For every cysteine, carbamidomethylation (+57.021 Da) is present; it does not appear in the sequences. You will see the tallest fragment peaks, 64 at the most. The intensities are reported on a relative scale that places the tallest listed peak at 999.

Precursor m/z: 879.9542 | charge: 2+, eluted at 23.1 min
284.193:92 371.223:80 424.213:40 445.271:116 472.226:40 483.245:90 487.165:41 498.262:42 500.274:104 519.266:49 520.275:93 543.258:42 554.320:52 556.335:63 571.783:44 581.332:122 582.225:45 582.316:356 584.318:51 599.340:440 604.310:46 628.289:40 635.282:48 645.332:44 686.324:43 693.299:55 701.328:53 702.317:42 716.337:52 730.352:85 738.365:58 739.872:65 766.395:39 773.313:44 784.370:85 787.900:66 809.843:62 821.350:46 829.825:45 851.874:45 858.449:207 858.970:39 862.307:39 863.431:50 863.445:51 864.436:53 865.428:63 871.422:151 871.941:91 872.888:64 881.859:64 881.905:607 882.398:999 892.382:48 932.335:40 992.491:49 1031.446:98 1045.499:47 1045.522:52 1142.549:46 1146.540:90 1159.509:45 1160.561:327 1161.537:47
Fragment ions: 519.266 = y5, 863.445 = y9, 992.491 = y10, 1160.561 = y12, 738.365 = y15^2+, 787.900 = y16^2+, 284.193 = b3, 371.223 = b4, 599.340 = b6, 1045.522 = y11-H2O, 1142.549 = y12-H2O, 571.783 = y12-H2O^2+, 686.324 = y14-NH3^2+, 581.332 = b6-H2O, 582.316 = b6-NH3, 483.245 = b10-H2O^2+
Putative peptide: ALVSGK(carb)PAESSAVAATEK
ID confidence: low, 40%
Other possibilities: none found

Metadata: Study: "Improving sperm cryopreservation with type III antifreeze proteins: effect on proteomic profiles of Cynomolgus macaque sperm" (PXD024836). The sample: organism: Macaca fascicularis; material: sperm. The digestion used trypsin. The mass spectrometer used for acquisition was timsTOF Pro.